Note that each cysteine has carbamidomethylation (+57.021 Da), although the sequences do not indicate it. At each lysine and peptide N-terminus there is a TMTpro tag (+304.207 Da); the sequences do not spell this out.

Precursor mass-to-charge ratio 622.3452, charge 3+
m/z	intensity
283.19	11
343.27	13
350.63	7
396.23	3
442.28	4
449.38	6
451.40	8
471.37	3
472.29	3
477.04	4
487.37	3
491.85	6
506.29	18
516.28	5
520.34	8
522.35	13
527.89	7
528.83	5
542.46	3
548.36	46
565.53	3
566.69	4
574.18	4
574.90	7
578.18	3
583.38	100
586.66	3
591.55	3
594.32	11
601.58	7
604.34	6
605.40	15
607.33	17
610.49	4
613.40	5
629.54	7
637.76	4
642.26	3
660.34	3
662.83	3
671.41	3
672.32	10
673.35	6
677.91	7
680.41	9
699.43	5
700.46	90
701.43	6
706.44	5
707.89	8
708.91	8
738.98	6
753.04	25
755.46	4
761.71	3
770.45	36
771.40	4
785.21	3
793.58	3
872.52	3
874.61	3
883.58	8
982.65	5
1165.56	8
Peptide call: GPGLAPGQIYTYPAR (weak, 50%) or GPGLAPGQLYTYPAR (weak, 50%)
Assigned peaks for the first candidate: 343.27 -> y3+, 491.85 -> b8++, 506.29 -> y4+, 516.28 -> b3+, 548.36 -> b9++, 583.38 -> y10++, 607.33 -> y5+, 629.54 -> b4+, 680.41 -> b11++, 700.46 -> b5+, 701.43 -> b5+ iso1, 770.45 -> y6+, 771.40 -> y6+ iso1, 883.58 -> y7+, 982.65 -> b8+, 1165.56 -> y10+

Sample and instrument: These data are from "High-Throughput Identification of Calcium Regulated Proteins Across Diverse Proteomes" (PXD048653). In terms of species, the sample is from Homo sapiens. Sample details: strain: HEK293T; material: cell lysate, soluble fraction after heating; treatment: thermal gradient 42-62 °C (PISA); fraction: 3. The proteins had been digested by trypsin. Which instrument and fragmentation? Orbitrap Eclipse and CID. Fragment tolerance: 0.5 m/z.